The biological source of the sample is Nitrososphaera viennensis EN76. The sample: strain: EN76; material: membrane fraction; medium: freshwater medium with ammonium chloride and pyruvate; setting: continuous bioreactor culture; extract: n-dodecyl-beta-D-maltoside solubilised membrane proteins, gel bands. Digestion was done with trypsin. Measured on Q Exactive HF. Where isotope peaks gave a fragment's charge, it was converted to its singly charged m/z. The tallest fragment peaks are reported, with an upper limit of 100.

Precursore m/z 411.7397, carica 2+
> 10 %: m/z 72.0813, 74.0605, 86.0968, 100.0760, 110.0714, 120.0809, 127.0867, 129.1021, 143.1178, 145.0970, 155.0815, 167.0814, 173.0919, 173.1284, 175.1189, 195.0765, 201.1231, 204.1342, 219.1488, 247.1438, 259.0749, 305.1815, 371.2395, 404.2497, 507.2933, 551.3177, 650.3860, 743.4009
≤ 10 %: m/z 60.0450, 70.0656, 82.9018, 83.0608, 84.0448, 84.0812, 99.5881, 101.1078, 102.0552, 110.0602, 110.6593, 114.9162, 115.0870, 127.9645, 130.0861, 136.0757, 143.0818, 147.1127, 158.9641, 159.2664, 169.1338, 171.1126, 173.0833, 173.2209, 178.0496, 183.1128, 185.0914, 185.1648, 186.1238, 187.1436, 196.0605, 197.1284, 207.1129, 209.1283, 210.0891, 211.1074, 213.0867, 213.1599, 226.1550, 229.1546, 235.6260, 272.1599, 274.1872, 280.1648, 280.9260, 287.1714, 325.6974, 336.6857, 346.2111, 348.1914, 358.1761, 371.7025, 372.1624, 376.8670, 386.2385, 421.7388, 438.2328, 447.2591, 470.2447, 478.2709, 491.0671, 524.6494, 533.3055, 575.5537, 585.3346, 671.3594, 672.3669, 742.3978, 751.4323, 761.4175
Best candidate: ATVFVTGK
Match confidence: 99%
Modified residues: none
Calculated monoisotopic mass: 821.4647 Da
Intensity explained: 62%
Bonds covered: 7 of 7
Taxon: Nitrososphaera viennensis
Explained peaks:
- 72.0813: immonium V
- 74.0605: immonium T
- 84.0812: immonium K-17
- 101.1078: immonium K
- 120.0809: immonium F
- 129.1021: y1-18
- 130.0861: y1-17
- 145.0970: a2
- 147.1127: y1
- 155.0815: b2-18
- 173.0919: b2
- 173.1284: internal TV-28
- 183.1128: internal TV-18
- 186.1238: y2-18
- 201.1231: internal TV
- 204.1342: y2
- 219.1488: internal VF-28
- 247.1438: internal VF
- 272.1599: b3
- 287.1714: y3-18
- 305.1815: y3
- 325.6974: y6^2+
- 346.2111: internal VFV
- 348.1914: internal TVF
- 386.2385: y4-18
- 404.2497: y4
- 447.2591: internal TVFV
- 533.3055: y5-18
- 551.3177: y5
- 650.3860: y6
- 751.4323: y7